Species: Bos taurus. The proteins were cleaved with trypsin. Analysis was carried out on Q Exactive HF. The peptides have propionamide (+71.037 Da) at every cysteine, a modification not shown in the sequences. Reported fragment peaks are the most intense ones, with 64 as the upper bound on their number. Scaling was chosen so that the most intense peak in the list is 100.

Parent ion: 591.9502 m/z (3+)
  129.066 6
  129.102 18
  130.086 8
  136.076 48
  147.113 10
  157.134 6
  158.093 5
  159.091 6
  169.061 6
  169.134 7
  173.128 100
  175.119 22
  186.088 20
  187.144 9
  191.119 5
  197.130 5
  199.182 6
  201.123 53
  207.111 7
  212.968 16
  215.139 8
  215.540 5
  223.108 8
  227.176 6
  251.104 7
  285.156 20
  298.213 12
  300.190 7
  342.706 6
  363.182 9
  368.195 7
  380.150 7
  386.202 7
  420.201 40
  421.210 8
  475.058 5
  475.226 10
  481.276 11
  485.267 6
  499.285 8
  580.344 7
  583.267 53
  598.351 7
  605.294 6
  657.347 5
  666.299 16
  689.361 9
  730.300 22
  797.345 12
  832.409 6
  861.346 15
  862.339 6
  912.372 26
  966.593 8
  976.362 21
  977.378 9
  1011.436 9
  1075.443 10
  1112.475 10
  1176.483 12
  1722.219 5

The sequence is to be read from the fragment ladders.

For the precursor at m/z 591.9502 in charge state 3+, the neutral mass is 1772.829 Da.

y series read C-terminus first; origin at water plus a proton (19.018):
y1 175.119: +156.101 = R
y3 363.182: +188.063 = a gap consistent with G + M, or S + T
y4 420.201: +57.019 = G
y5 583.267: +163.066 = Y
y6 730.300: +147.033 = M(+15.99)
y7 861.346: +131.046 = M
y8 976.362: +115.016 = D
y9 1075.443: +99.081 = V
y10 1176.483: +101.040 = T
Remaining mass between the last y ion and MH+: 597.35 = a gap, not read here

From a start of one proton (1.007), the b ions read from the N-terminal end:
b2 201.123: +200.116 = a gap consistent with L/I + S, or T + V
b3 300.190: +99.067 = V
b5 485.267: +185.077 = a gap consistent with A + N, or G + Q
b6 598.351: +113.084 = L/I

That gives (200.116 Da)V(185.077 Da)LTVDMM[Oxidation]YG(188.063 Da)R; these steps do not settle the rest. Mass does not tell L from I, so L stands for either.

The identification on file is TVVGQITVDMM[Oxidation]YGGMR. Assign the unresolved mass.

200.116 Da is TV, whose residues add up to 200.116.
185.077 Da is GQ, whose residues add up to 185.080.
188.063 Da is GM, whose residues add up to 188.062.
Total: 1772.826 Da calculated, 1772.829 Da from the precursor.

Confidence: high
Fragment matches: 136.076 [immonium Y]; 158.093 [y1-NH3]; 173.128 [a2]; 175.119 [y1]; 186.088 [internal GQ]; 187.144 [internal IT-CO]; 197.130 [internal IT-H2O]; 201.123 [b2]; 215.139 [internal IT]; 285.156 [internal VGQ]; 300.190 [b3]; 363.182 [y3]; 420.201 [y4]; 485.267 [b5]; 580.344 [b6-H2O]; 583.267 [y5]; 598.351 [b6]; 666.299 [y6-CH4SO]; 730.300 [y6]; 797.345 [y7-CH4SO]; 861.346 [y7]; 912.372 [y8-CH4SO]; 976.362 [y8]; 1011.436 [y9-CH4SO]; 1075.443 [y9]; 1176.483 [y10]